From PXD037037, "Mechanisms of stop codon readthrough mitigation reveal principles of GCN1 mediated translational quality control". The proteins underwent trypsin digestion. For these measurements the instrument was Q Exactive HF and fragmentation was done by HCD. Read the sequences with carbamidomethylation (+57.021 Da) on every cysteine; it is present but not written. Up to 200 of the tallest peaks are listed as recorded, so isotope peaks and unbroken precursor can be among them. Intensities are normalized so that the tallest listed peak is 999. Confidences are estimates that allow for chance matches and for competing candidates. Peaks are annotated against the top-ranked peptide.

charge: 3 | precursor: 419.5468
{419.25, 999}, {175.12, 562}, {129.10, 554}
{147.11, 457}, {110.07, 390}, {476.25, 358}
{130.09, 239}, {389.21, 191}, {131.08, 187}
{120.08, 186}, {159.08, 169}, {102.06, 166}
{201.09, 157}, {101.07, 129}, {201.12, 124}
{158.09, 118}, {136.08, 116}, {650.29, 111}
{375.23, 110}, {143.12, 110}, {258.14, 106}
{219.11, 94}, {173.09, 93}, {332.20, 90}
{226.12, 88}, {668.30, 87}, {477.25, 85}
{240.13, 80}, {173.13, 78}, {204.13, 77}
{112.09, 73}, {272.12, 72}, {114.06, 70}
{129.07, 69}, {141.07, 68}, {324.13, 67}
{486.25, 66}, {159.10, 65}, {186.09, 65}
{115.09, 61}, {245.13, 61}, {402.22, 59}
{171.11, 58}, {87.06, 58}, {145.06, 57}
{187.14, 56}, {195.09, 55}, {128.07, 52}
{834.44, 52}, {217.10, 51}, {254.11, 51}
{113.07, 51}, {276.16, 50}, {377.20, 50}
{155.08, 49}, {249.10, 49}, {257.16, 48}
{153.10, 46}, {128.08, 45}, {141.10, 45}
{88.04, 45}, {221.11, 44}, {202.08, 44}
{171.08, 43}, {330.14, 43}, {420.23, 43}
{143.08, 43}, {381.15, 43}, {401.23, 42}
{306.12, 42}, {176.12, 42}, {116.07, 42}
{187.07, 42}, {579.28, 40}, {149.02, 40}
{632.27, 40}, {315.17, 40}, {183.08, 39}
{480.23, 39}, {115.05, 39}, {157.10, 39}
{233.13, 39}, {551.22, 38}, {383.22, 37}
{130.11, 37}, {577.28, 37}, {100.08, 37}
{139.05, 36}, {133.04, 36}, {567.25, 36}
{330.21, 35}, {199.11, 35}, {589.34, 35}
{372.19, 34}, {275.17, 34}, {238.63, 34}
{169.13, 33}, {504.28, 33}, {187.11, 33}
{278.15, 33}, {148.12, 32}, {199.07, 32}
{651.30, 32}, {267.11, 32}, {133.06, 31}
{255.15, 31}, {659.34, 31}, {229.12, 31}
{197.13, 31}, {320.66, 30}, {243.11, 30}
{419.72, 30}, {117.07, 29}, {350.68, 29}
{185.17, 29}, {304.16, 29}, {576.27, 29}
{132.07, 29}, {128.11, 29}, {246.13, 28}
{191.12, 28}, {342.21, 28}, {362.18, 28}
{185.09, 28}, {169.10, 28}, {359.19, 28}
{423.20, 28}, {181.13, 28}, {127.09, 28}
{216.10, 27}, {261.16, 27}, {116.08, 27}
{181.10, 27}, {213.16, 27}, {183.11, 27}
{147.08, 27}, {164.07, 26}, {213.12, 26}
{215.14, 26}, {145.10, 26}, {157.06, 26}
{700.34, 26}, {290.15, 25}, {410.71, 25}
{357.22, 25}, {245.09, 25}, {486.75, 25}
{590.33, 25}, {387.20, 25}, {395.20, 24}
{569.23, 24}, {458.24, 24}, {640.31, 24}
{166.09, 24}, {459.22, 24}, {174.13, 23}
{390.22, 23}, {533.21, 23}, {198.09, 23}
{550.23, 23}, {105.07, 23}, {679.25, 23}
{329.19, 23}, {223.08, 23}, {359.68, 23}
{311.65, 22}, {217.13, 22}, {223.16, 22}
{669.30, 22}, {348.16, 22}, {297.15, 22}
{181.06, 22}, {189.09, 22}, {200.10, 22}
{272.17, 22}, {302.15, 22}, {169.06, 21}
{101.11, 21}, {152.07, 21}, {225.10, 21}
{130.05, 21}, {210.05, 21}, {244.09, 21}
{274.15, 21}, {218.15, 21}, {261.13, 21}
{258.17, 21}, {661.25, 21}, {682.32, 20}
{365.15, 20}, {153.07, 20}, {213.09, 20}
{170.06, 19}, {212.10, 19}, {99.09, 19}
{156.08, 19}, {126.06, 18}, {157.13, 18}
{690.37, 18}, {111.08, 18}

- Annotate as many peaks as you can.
  147.11  y1
275.17  y2
332.20  y3
389.21  y4
476.25  y5
238.63  y5^2+
589.34  y6
690.37  y7
834.44  y9
486.25  y10^2+
579.28  y12^2+
157.10  b2
423.20  b4
212.10  b4^2+
480.23  b5
567.25  b6
668.30  b7
130.09  y1-NH3
257.16  y2-H2O
315.17  y3-NH3
372.19  y4-NH3
458.24  y5-H2O
459.22  y5-NH3
650.29  b7-H2O
129.10  a2
258.14  a3
395.20  a4
640.31  a7
202.08  int SGG
243.11  int GGQ
306.12  int GEH-H2O
324.13  int GEH
101.07  Q immonium
101.11  K immonium
102.06  E immonium
110.07  H immonium
111.08  H immonium isotope
130.11  a2 isotope
148.12  y1 isotope
390.22  y4 isotope
477.25  y5 isotope
486.75  y10^2+ isotope
651.30  b7-H2O isotope
669.30  b7 isotope

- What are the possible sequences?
  1. VGEHGSTLSGGQK (99%)

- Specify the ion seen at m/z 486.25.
  The peak at m/z 486.25 is assigned to y10^2+, which represents the last 10 residues (HGSTLSGGQK), charge 2+.

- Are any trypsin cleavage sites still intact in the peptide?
  Zero.